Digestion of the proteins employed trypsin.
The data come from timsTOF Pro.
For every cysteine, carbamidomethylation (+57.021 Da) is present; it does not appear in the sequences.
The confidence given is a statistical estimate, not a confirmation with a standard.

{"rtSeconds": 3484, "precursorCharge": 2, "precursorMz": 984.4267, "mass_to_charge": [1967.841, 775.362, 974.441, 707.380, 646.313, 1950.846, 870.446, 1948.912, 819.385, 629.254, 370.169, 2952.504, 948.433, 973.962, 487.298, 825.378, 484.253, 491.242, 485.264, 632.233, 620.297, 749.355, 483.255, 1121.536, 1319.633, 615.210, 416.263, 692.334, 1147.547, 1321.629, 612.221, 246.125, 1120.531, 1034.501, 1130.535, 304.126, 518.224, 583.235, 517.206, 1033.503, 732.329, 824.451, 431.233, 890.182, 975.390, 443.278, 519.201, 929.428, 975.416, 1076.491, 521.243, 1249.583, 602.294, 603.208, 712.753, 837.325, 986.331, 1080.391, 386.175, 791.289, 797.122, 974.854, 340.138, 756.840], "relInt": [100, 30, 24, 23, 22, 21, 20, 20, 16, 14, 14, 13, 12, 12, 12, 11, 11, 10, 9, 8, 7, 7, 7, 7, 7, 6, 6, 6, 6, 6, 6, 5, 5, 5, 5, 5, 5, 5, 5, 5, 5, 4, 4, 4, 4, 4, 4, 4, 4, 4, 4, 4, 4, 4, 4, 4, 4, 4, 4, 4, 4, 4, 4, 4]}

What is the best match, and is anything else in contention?
* CLENDSESYYGYAGALR, probability 0.99

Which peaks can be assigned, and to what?
246.125 is a2 | 416.263 is y4 | 487.298 is y5 | 517.206 is b4 | 615.210 is b5-NH3 | 632.233 is b5 | 707.380 is y7 | 870.446 is y8 | 975.416 is precursor-H2O^2 | 1033.503 is y9 | 1034.501 is y9 M+1 | 1080.391 is b9-H2O | 1120.531 is y10 | 1121.536 is y10 M+1 | 1249.583 is y11 | 1967.841 is precursor

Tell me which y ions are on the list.
y4, y5, y7, y8, y9, y10 and y11.

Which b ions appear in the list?
b4 and b5.

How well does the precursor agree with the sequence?
The calculated m/z equals 984.4256; accordingly, the error equals +1.1 ppm.

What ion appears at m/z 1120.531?
Peak at m/z 1120.531, assigned y10: the last 10 residues (SYYGYAGALR), charge 1+.